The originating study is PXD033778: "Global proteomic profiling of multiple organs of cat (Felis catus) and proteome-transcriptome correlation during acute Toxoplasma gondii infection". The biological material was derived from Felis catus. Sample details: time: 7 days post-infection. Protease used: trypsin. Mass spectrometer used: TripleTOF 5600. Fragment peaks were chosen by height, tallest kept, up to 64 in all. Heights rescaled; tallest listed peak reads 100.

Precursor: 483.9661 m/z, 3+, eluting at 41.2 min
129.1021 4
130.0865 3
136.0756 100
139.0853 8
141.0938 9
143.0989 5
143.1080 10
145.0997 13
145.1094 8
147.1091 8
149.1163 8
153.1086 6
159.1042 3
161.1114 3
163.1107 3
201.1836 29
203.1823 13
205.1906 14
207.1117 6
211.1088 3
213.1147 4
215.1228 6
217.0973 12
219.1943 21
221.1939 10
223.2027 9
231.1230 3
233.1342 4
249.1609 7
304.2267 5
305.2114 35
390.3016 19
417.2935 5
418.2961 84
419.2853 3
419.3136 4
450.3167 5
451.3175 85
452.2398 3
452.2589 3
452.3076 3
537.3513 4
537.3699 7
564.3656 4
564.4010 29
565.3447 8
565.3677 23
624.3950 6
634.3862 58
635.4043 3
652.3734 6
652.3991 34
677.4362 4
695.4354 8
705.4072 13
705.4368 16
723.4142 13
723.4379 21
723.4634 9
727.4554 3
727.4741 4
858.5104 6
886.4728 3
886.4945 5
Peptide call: [iTRAQ8plex]-IFSAYIK[iTRAQ8plex] (confidence 99%)
PTMs: an iTRAQ 8-plex tag on the N-terminus and an iTRAQ 8-plex tag on K7
Formula: C56[13C]14H112N14[15N]2O16
Calculated monoisotopic mass: 1448.8853 Da
Explained intensity: 61%
Backbone bonds with an ion: 6 of 6
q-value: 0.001
Protein match: Actin-related protein 2/3 complex subunit (ARPC1B, A0ABI7WC40)
Location: 152-158
Protein's organism: Felis catus
Labelled peaks: 136.0756 (Y immonium), 305.2114 (tag ion), 390.3016 (a1), 418.2961 (b1), 451.3175 (y1), 537.3699 (a2), 564.4010 (y2), 565.3677 (b2), 624.3950 (a3), 634.3862 (b3-H2O), 652.3991 (b3), 695.4354 (a4), 705.4368 (b4-H2O), 723.4379 (b4), 727.4741 (y3), 886.4945 (b5)